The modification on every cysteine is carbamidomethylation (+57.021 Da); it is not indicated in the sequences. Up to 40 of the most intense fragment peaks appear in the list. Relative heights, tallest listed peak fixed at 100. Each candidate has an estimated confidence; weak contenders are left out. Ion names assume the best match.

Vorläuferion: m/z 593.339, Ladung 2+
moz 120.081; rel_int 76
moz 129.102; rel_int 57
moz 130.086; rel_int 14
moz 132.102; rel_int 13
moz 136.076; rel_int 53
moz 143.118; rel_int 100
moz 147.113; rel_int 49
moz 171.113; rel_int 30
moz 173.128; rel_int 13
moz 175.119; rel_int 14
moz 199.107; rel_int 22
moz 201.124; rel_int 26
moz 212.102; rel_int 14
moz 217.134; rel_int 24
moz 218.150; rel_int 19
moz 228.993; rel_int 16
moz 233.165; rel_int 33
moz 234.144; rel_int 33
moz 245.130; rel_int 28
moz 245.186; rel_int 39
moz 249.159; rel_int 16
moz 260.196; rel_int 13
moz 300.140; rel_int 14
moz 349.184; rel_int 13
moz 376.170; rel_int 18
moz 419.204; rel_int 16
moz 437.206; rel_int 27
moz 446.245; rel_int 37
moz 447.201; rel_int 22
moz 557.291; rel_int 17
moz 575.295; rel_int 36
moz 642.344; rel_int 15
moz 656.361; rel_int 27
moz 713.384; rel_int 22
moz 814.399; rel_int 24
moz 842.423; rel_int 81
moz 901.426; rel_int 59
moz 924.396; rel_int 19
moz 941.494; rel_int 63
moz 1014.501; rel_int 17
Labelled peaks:
y1 132.102
y2 245.186
b6 642.344
b7 713.384
b8 842.423
b9 941.494
Putative IDs:
#1 GEVKDLAEVIL 99%
Modified residues: none | Share of listed intensity explained: 19% | Bond coverage: 5 of 10 | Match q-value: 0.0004 | Stretches of unproven order: G1-L6

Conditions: Enzyme: trypsin. Recorded with HCD fragmentation (instrument: Orbitrap Exploris 480).